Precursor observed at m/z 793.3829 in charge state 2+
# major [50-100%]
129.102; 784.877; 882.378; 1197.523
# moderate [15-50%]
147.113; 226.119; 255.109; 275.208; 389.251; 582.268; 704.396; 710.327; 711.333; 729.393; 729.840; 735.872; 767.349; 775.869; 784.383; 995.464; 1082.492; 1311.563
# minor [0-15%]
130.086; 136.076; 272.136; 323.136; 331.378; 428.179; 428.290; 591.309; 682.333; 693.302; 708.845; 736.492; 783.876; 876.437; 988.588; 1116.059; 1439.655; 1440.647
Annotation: 147.113: y1 +K; 275.208: y2 +K; 389.251: y3 +N; 591.309: y5 +SD; 704.396: y6 +I; 876.437: y8 +GD; 735.872: y12^2; 272.136: b2 +DR; 582.268: b4 +YF; 710.327: b5 +Q; 767.349: b6 +G; 882.378: b7 +D; 995.464: b8 +I; 1082.492: b9 +S; 1197.523: b10 +D; 1311.563: b11 +N; 1439.655: b12 +K; 129.102: y1-18; 130.086: y1-17; 255.109: b2-17; 693.302: b5-17; 711.333: b12-18^2; 682.333: a5; 784.383: precursor-18^2; 784.877: precursor-17^2; 136.076: imm(Y); 1440.647: b12 M+1
Sequences that fit:
1. DRYFQGDISDNKK (99%)
Modified residues: none | Molecular formula: C68H104N20O24 | Precursor error: -1.3 ppm | Matched intensity: 80% | Backbone bonds with an ion: 11 of 12 | Order taken from the database: Y3-F4

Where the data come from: In terms of species, the sample is from Prevotella intermedia ATCC 25611 = DSM 20706. Recorded for this sample: strain: ATCC 25611; medium: brain-heart infusion and tryptic soy broth with hemin, vitamin K and cysteine; time: 24 h growth. Protein cleavage by trypsin. Which instrument? Orbitrap Fusion Lumos.